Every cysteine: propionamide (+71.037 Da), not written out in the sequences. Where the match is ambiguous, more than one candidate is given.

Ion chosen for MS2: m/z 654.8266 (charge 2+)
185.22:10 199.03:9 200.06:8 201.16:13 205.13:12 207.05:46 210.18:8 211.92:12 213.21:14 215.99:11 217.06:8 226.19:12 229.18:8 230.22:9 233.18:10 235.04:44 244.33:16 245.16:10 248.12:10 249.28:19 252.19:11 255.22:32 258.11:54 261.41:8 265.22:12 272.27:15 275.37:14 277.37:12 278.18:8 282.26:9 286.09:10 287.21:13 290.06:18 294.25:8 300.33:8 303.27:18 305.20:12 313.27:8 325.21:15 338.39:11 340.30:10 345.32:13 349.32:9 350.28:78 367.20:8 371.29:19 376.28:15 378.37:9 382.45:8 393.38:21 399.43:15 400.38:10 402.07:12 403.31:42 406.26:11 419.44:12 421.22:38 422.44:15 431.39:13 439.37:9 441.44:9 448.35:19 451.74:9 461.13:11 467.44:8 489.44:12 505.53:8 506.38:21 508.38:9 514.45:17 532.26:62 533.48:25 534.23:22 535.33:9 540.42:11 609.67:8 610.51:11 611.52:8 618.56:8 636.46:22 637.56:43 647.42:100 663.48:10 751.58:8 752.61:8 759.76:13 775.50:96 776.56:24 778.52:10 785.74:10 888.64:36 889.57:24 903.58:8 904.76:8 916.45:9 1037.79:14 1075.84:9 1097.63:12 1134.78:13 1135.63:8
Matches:
1. YADALKDEIDR [almost certain]
Calculated monoisotopic mass: 1307.6357 Da | Cleavages seen: 8 of 10 | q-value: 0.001 | From protein: 1700080O16Rik protein (Magea14, Q9D9G4) | Organism: Mus musculus | Observed mass: 1307.639 Da | Order not fixed by the main ion series: Y1-A2, D10-R11
Ions assigned:
647.42 y5
775.50 y6
350.28 b3
532.26 y4
207.05 a2
235.04 b2
403.31 y3
421.22 b4
888.64 y7
889.57 y7 iso1
776.56 y6 iso1
290.06 y2

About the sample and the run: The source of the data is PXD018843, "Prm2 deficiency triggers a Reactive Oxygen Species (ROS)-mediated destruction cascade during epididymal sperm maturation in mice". Sample from Mus musculus. Protease used: trypsin. How were the spectra acquired? On LTQ Orbitrap Elite, using CID. Fragment masses are of low resolution, good to about 0.5 m/z.